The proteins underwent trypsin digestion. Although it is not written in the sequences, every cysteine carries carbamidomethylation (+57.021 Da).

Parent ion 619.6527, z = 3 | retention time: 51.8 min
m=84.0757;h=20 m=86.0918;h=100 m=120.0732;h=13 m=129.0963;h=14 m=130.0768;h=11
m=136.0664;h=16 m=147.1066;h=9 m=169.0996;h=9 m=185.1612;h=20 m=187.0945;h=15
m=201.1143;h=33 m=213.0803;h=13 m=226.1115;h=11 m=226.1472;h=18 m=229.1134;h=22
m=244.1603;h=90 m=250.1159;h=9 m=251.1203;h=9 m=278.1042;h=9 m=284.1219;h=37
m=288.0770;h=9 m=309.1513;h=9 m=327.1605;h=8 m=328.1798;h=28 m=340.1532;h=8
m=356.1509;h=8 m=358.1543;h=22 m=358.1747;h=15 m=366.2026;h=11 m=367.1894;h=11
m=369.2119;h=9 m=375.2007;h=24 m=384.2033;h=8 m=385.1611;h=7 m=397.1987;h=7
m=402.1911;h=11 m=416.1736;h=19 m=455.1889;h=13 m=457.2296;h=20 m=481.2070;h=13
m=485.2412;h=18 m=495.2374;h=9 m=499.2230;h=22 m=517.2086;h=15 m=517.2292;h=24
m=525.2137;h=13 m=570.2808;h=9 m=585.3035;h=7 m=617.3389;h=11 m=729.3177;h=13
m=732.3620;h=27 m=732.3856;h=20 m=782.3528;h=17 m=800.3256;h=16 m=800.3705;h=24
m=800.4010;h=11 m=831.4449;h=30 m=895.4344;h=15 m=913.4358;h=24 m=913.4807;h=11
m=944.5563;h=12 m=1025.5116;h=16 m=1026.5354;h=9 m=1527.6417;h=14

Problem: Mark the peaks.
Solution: 244.1603 (y2), 375.2007 (y3), 617.3389 (y5), 732.3620 (y6), 831.4449 (y7), 944.5563 (y8), 288.0770 (b3), 416.1736 (b4), 517.2292 (b5), 729.3177 (b7), 800.3256 (b8), 913.4358 (b9), 457.2296 (b9^2), 1026.5354 (b10), 358.1747 (y3-NH3), 499.2230 (b5-H2O), 250.1159 (b5-H2O^2), 356.1509 (b7-H2O^2), 782.3528 (b8-H2O), 895.4344 (b9-H2O), 284.1219 (int(PDA))

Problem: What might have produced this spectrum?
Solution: N[Deamidated]GDKTPDAILVDIEMPK (0.98)